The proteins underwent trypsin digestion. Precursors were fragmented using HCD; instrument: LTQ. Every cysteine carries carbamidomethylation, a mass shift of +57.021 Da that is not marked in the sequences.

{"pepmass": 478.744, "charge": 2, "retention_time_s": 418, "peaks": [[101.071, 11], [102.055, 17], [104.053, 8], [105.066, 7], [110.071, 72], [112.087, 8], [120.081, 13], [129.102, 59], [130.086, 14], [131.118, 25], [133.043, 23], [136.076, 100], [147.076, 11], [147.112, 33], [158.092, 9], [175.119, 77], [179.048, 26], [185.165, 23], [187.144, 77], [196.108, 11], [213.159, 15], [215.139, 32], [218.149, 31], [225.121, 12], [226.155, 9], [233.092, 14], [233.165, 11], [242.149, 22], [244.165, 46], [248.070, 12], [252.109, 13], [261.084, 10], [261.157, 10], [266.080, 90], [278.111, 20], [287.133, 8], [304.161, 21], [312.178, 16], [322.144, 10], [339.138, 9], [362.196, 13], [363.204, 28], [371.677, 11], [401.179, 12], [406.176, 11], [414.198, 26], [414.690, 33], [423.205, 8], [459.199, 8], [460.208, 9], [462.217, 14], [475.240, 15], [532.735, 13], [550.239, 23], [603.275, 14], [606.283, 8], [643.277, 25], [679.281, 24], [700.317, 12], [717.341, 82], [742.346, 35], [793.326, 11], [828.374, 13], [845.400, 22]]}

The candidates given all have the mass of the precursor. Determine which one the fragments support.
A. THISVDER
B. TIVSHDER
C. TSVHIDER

The answer is TIVSHDER, option B.

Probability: 0.90
Ions assigned: {"a2": 187.144, "y1": 175.119, "imm H": 110.071, "y6": 742.346, "b2": 215.139, "y5": 643.277, "y2": 304.161, "imm E": 102.055, "y3-H2O": 401.179, "y6^2+": 371.677, "y5^2+": 322.144, "y1-NH3": 158.092, "y2-NH3": 287.133, "imm R-NH3": 112.087}